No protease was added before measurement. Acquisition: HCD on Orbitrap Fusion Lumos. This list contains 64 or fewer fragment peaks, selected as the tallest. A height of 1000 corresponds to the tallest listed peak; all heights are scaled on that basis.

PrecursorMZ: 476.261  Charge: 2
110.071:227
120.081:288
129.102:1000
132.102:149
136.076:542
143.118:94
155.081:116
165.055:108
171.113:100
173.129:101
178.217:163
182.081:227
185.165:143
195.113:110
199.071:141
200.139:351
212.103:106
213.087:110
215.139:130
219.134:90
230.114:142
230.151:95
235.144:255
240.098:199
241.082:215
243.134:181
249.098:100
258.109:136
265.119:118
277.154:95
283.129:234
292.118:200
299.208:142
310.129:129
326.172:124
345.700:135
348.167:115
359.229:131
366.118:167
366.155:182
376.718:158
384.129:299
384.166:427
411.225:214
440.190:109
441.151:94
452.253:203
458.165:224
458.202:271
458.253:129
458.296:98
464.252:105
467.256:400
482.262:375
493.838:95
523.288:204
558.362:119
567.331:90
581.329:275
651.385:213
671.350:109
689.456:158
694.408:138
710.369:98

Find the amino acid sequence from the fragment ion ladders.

The uncharged mass of the precursor at m/z 476.261 (2+) is 950.507 Da.

y ions read from the C-terminal end; the starting point is water plus a proton (19.018):
y1 182.081: +163.063 = Y
y2 283.129: +101.048 = T
y3 411.225: +128.096 = K
y4 482.262: +71.037 = A
y5 581.329: +99.067 = V
y6 694.408: +113.079 = L/I
The gap from the last y ion to the whole peptide (MH+) is 257.11, which corresponds to a gap that may be A + W, or E + Q (this step gives no order)

Sequence with mass gaps: [257.11 Da]LVAKTY. Each L may be isoleucine.

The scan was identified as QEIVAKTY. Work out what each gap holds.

257.11 = QE (calculated 257.101)
The peptide's calculated mass is 950.507 Da.

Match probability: 99%
Interpreted peaks: 182.081 [y1], 283.129 [y2], 411.225 [y3], 482.262 [y4], 581.329 [y5], 694.408 [y6], 258.109 [b2], 265.119 [y2-H2O], 464.252 [y4-H2O], 240.098 [b2-H2O], 241.082 [b2-NH3], 452.253 [b4-H2O], 523.288 [b5-H2O], 651.385 [b6-H2O], 376.718 [b7-H2O++], 230.114 [a2], 467.256 [prec-H2O++], 299.208 [int(VAK)], 136.076 [imm Y]